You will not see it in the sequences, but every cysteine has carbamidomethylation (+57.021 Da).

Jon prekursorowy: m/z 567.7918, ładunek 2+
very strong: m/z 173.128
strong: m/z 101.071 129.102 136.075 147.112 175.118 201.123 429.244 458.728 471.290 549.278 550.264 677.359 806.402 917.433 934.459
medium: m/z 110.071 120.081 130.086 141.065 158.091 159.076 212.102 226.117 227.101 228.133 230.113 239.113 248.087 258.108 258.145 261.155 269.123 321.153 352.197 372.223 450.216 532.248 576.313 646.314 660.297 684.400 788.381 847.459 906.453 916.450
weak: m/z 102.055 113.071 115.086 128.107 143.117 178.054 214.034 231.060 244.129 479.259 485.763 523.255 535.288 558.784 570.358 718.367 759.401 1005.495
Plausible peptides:
- SIQETFGPQK: 99%
Molecular formula: C50H79N13O17 | Theoretical neutral mass: 1133.5717 Da | Precursor error: -2.3 ppm | Matched intensity: 59% | Order taken from the database: S1-I2, P8-Q9
Annotated peaks:
- Q immonium, 101.071
- E immonium, 102.055
- F immonium, 120.081
- y(1)-H2O, 129.102
- y(1)-NH3, 130.086
- y(1), 147.112
- a(2), 173.128
- b(2), 201.123
- PQ internal, 226.117
- QE-CO internal, 230.113
- QE internal, 258.108
- y(2)-NH3, 258.145
- y(3), 372.223
- y(4), 429.244
- y(8)-H2O++, 458.728
- precursor-H2O++, 558.784
- y(5), 576.313
- y(6), 677.359
- y(7), 806.402
- y(8)-H2O, 916.450
- y(8)-NH3, 917.433
- y(8), 934.459

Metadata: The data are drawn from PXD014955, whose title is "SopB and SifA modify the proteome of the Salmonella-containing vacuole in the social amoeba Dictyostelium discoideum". Species listed for the study: Dictyostelium discoideum and Salmonella enterica subsp. enterica serovar Typhimurium str. 14028S. Sample conditions: fraction: gel slice 3. Proteolysis was carried out with trypsin. Acquisition details: instrument Q Exactive, fragmentation HCD.